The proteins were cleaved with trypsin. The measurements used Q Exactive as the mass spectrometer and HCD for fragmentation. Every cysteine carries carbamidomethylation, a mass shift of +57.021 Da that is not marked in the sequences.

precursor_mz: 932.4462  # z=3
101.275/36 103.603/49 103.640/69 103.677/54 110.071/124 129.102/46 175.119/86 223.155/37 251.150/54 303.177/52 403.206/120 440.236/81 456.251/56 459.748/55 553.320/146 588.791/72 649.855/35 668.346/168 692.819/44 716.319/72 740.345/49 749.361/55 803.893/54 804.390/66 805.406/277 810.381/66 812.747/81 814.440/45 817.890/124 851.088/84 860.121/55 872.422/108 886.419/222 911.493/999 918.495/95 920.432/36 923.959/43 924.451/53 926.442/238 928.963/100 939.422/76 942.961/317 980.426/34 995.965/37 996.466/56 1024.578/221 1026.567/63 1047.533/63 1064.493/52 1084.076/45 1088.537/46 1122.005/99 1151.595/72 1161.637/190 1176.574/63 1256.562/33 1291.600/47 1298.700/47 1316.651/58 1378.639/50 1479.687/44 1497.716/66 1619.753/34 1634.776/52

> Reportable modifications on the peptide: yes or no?
No, nothing to report.

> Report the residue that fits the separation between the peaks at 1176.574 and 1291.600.
The two peaks differ by 115.026; this matches aspartate (D), residue mass 115.027.

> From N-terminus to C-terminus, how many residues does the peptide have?
It contains 23 residues.

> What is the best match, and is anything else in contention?
  EDDSIRPFKVETSDEEIHDLHQR (99%)

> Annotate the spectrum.
- y1, 175.119
- y2, 303.177
- y3, 440.236
- y4, 553.320
- y5, 668.346
- y6, 805.406
- y6++, 403.206
- y7, 918.495
- y7++, 459.748
- y8, 1047.533
- y9, 1176.574
- y9++, 588.791
- y10, 1291.600
- y11, 1378.639
- y12, 1479.687
- y12++, 740.345
- y20+++, 812.747
- y21+++, 851.088
- b6, 716.319
- b9, 1088.537
- b11, 1316.651
- b14, 1619.753
- b14++, 810.381
- b16++, 939.422
- b17++, 995.965
- b18++, 1064.493
- b19++, 1122.005
- parent-H2O+++, 926.442
- imm. H, 110.071
- b17++ M+1, 996.466
Probable second peptide in the scan: GCGPEKDHVYLQLHHLPPEQLATR [z=3] - y7 814.440, y8 911.493, b9 980.426, y9 1024.578, y10 1161.637, y11 1298.700, b13 1497.716, b14 1634.776